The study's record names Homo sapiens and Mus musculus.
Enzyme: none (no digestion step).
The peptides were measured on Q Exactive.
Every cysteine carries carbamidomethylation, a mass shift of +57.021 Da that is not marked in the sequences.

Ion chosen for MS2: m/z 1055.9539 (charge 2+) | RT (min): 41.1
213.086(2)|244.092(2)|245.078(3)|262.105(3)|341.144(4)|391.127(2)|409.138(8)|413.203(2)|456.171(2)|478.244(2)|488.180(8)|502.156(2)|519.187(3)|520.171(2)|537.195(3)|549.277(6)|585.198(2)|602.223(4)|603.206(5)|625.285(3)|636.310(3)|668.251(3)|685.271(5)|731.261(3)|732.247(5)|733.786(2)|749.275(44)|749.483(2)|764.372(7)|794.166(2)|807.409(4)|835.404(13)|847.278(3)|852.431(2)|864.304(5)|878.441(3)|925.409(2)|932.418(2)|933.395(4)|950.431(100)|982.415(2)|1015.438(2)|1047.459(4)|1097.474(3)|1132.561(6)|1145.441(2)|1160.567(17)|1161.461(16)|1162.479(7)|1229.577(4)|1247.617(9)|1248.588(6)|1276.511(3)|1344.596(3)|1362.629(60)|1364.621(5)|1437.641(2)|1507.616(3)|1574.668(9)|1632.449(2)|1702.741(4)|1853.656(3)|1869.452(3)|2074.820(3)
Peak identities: 262.105 (y2 +NE); 409.138 (y3 +M(ox)); 537.195 (y4 +Q); 749.275 (y6 +PD); 864.304 (y7 +D); 1161.461 (y10 +PLS); 1276.511 (y11 +D); 478.244 (b4); 549.277 (b5 +A); 636.310 (b6 +S); 764.372 (b7 +Q); 835.404 (b8 +A); 950.431 (b9 +D); 1160.567 (b11 +PL); 1247.617 (b12 +S); 1362.629 (b13 +D); 1702.741 (b16 +PDQ); 925.409 (b17^2 +M(ox)); 982.415 (b18^2 +N); 244.092 (y2-H2O); 245.078 (y2-NH3); 391.127 (y3-H2O); 519.187 (y4-H2O); 520.171 (y4-NH3); 731.261 (y6-H2O); 732.247 (y6-NH3); 847.278 (y7-NH3); 1097.474 (y10-CH4SO); 932.418 (b9-H2O); 933.395 (b9-NH3); 1229.577 (b12-H2O); 1344.596 (b13-H2O); 807.409 (a8); 213.086 (int. DP); 341.144 (int. PDQ); 413.203 (int. DPLS); 456.171 (int. DPDQ); 488.180 (int. PDQM(ox)); 602.223 (int. PDQM(ox)N); 625.285 (int. PLSDPD)
Peptide: RSFSASQADPLSDPDQM(ox)NE, 0.99
Mods: oxidation on M17
Molecular formula: C85H131N25O36S
Calculated mass: 2109.8909 Da
Precursor mass error: +1.1 ppm
Backbone bonds with an ion: 13 of 18
Residues the ladder does not order: R1-S4, P10-L11, P14-D15